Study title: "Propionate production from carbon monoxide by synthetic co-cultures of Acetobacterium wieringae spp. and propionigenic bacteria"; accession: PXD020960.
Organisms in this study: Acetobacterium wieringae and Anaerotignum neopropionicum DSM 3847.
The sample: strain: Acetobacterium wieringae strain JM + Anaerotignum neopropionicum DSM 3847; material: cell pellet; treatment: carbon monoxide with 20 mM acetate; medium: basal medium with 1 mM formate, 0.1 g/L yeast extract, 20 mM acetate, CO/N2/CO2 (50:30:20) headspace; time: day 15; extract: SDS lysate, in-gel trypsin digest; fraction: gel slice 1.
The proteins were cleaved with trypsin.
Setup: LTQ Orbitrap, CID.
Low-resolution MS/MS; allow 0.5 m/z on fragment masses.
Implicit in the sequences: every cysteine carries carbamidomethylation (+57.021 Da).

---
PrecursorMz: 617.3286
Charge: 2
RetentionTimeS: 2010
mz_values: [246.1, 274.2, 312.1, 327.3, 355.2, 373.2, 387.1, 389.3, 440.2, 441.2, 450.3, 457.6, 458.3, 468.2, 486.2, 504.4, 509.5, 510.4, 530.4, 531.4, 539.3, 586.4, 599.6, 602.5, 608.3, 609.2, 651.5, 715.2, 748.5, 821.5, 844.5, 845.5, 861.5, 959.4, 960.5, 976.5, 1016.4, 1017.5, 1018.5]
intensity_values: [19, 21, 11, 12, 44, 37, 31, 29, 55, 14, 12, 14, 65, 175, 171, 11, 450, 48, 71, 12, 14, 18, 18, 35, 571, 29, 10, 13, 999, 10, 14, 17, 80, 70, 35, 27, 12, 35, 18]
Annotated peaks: y3 +TIR at 389.3, y6 +PFD at 748.5, y7 +I at 861.5, y8 +D at 976.5, b4 at 373.2, b5 +I at 486.2, b8 +PFD at 845.5, b4-H2O at 355.2, b5-H2O at 468.2, a5 at 458.3, parent-H2O(2+) at 608.3
ID: VGTDIPFDTIR
Chance of being right: 0.99
Mods: none
Molecular formula: C55H88N14O18
Precursor error: +2.1 ppm
Bonds covered: 4 of 10
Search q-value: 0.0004
Order taken from the database: V1-T3, P6-D8, T9-R11